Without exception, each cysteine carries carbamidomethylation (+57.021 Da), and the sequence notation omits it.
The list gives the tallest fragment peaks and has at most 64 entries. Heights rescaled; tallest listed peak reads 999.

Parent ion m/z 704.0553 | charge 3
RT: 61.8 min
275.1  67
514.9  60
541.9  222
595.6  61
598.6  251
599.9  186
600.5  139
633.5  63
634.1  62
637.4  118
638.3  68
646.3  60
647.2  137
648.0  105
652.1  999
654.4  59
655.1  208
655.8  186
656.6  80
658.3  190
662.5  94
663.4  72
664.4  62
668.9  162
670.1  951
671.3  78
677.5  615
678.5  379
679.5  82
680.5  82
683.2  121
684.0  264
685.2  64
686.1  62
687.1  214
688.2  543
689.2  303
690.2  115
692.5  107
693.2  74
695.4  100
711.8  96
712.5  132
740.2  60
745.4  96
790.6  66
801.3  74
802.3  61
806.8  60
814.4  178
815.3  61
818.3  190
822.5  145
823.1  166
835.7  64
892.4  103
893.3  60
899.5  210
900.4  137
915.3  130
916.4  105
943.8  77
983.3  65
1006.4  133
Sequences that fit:
  LIRDGSIDLVINLPN[Deamidated]NNTK (25%)
  LIRDGSIDLVINLPNN[Deamidated]NTK (25%)
  LIRDGSIDLVINLPNNN[Deamidated]TK (20%)
  something unlisted (30%)
The peaks do not settle the modification site.
Peak identities, taking the likeliest candidate:
275.1  67 (unknown)
514.9  60 (y9(2+))
541.9  222 (b10(2+))
595.6  61 (unknown)
598.6  251 (b11(2+))
599.9  186 (unknown)
600.5  139 (unknown)
633.5  63 (unknown)
634.1  62 (unknown)
637.4  118 (unknown)
638.3  68 (unknown)
646.3  60 (unknown)
647.2  137 (unknown)
648.0  105 (unknown)
652.1  999 (unknown)
654.4  59 (unknown)
655.1  208 (unknown)
655.8  186 (b12(2+))
656.6  80 (unknown)
658.3  190 (unknown)
662.5  94 (unknown)
663.4  72 (unknown)
664.4  62 (unknown)
668.9  162 (unknown)
670.1  951 (unknown)
671.3  78 (unknown)
677.5  615 (unknown)
678.5  379 (unknown)
679.5  82 (unknown)
680.5  82 (unknown)
683.2  121 (unknown)
684.0  264 (unknown)
685.2  64 (unknown)
686.1  62 (unknown)
687.1  214 (unknown)
688.2  543 (y6)
689.2  303 (y6+i)
690.2  115 (unknown)
692.5  107 (unknown)
693.2  74 (unknown)
695.4  100 (unknown)
711.8  96 (b13(2+))
712.5  132 (unknown)
740.2  60 (unknown)
745.4  96 (unknown)
790.6  66 (unknown)
801.3  74 (y7)
802.3  61 (unknown)
806.8  60 (unknown)
814.4  178 (unknown)
815.3  61 (unknown)
818.3  190 (b15(2+))
822.5  145 (unknown)
823.1  166 (unknown)
835.7  64 (unknown)
892.4  103 (unknown)
893.3  60 (unknown)
899.5  210 (unknown)
900.4  137 (unknown)
915.3  130 (y8)
916.4  105 (unknown)
943.8  77 (unknown)
983.3  65 (unknown)
1006.4  133 (unknown)

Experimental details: The peptides result from digestion with trypsin. Fragmentation mode: CID. MS2 resolution: low (0.5 m/z tolerance).